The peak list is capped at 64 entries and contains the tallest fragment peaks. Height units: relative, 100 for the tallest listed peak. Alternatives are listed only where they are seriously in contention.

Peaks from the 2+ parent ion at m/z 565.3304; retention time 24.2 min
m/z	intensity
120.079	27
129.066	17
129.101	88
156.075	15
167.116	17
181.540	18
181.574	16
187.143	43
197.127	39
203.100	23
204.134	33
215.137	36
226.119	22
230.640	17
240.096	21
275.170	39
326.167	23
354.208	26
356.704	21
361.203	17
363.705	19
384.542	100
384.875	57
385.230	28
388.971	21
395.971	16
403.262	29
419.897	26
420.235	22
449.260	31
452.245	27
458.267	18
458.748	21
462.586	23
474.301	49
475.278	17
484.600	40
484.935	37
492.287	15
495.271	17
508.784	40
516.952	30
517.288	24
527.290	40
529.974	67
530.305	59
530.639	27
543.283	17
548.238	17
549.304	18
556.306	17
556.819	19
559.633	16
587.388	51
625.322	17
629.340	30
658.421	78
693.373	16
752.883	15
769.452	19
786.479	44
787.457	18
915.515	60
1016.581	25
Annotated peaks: 129.101 = y1-H2O | 187.143 = a2 | 197.127 = b2-H2O | 204.134 = y2 | 215.137 = b2 | 275.170 = y3 | 326.167 = b3-H2O | 385.230 = y8-NH3^2+ | 403.262 = y4 | 449.260 = y9-H2O^2+ | 458.267 = y9^2+ | 474.301 = y5 | 492.287 = b10^2+ | 508.784 = y10^2+ | 543.283 = b5 | 556.819 = parent-NH3^2+ | 587.388 = y6 | 658.421 = y7 | 769.452 = y8-NH3 | 786.479 = y8 | 915.515 = y9 | 1016.581 = y10
Shortlist:
- LTEQALAKAGK	99%
Modifications: none
Elemental formula: C49H88N14O16
Monoisotopic mass: 1128.6503 Da
Bond coverage: 10 of 10
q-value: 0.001
From protein: Extracellular glycoprotein lacritin (LACRT, Q9GZZ8)
Organism: Homo sapiens
Neutral mass: 1128.646 Da
Order not fixed by the main ion series: none

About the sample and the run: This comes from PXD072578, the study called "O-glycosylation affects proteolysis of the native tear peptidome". The origin of the sample is Homo sapiens. Recorded for this sample: material: tear fluid; extract: endogenous peptides (10 kDa filtrate). Peptides analyzed as is, no protease digest. The peptide ions were fragmented by HCD; the mass spectrometer was Orbitrap Eclipse.